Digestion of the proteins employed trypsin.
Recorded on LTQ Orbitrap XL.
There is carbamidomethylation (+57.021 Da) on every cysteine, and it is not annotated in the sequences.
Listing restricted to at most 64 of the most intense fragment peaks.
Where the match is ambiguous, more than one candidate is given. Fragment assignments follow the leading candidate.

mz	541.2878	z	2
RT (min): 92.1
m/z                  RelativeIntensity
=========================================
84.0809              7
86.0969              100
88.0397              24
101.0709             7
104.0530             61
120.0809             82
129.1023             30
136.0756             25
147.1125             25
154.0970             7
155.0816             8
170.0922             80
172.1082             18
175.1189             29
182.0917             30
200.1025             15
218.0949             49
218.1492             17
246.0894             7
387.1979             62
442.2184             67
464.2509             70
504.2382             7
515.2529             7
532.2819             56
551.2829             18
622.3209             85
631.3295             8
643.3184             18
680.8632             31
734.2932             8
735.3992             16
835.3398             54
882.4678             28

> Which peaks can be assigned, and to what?
84.0809 immonium K-NH3
86.0969 immonium L/I
101.0709 a(1)
120.0809 immonium F
129.1023 y(1)-H2O
136.0756 immonium Y
147.1125 y(1)
155.0816 internal PG
172.1082 a(2)
182.0917 b(2)-H2O
200.1025 b(2)
464.2509 y(4)
532.2819 precursor-H2O++
551.2829 y(5)
622.3209 y(6)
735.3992 y(7)
882.4678 y(8)

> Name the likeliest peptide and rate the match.
QAFIASPGYK
Confidence: 0.99

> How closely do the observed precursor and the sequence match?
From the calculated m/z, 541.2875, an error of +0.6 ppm follows.

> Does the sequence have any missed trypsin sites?
None present.

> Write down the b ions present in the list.
b2.